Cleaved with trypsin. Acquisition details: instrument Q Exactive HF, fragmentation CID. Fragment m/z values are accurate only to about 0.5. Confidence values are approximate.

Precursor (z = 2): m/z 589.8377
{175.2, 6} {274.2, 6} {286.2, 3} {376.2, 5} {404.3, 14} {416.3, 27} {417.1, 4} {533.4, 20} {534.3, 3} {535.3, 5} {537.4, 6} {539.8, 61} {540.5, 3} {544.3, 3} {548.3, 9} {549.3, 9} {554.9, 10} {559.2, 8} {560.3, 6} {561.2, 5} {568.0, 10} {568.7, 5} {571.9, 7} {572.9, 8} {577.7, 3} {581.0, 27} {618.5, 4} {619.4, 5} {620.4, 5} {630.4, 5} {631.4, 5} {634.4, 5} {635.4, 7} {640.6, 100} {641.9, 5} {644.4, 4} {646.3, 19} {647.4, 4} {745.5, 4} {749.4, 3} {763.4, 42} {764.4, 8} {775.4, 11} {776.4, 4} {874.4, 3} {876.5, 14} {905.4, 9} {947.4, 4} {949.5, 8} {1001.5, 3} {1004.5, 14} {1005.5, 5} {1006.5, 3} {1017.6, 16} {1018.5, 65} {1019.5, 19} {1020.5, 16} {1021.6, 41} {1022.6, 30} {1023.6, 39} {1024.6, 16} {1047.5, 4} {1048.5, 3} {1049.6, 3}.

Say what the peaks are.
175.2 is y1, 416.3 is y3, 646.3 is y5, 775.4 is y6, 404.3 is b1, 533.4 is b2, 634.4 is b3, 763.4 is b4, 876.5 is b5, 1004.5 is b6, 745.5 is b4-H2O, 376.2 is a1, 581.0 is prec-H2O(2+), 417.1 is y3 M+1, 534.3 is b2 M+1, 647.4 is y5 M+1, 764.4 is b4 M+1, 776.4 is y6 M+1, 1005.5 is b6 M+1

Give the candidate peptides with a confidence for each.
1) (+304.21)-VETEIQR (98%)

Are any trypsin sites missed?
None.